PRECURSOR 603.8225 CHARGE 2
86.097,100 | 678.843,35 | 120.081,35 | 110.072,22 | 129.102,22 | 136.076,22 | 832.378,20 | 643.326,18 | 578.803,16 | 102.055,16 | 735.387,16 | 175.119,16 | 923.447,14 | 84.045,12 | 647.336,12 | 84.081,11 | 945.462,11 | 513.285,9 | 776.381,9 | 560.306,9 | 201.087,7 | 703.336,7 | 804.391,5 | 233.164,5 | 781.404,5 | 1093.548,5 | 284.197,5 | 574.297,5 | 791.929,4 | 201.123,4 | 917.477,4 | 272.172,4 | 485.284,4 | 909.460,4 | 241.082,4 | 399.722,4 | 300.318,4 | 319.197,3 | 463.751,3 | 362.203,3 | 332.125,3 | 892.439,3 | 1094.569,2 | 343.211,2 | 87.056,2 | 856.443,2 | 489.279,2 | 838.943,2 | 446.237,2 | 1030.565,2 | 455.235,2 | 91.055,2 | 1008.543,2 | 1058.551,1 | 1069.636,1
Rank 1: IGIFESPTGTGK
Confidence in the match: 99%
Runners-up: none found
Chemical formula: C54H87N13O18; Monoisotopic mass: 1205.6292 Da; Error: +1.0 ppm; Matched intensity: 47%; Backbone bonds with an ion: 6 of 11; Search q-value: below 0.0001; Taxon: Mus musculus
Peaks accounted for:
Imm-E-H2O	84.045
Imm-K-NH3	84.081
Imm-L/I	86.097
Imm-E	102.055
Imm-F	120.081
y1-H2O	129.102
b3	284.197
y4	362.203
b5	560.306
b6	647.336
y8	776.381
y9	923.447
y11	1093.548
Likely also present: TRTSQEELLAEMVQGQNRAPR (4+), giving y1 175.119, y2 272.172, y3 343.211, b4 446.237, b5 574.297, b6 703.336, b7 832.378, b8 945.462, b9 1058.551

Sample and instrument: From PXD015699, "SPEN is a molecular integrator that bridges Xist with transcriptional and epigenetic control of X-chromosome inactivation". Origin (species): Mus musculus. Nuclear extracts from 50 million cells, sonication and Benzonase digestion, overnight GFP-trap magnetic agarose immunoprecipitation, five washes. Sample details: material: nuclear extract; extract: GFP-trap immunoprecipitate. The peptides result from digestion with trypsin. Instrument: Q Exactive HF-X, HCD.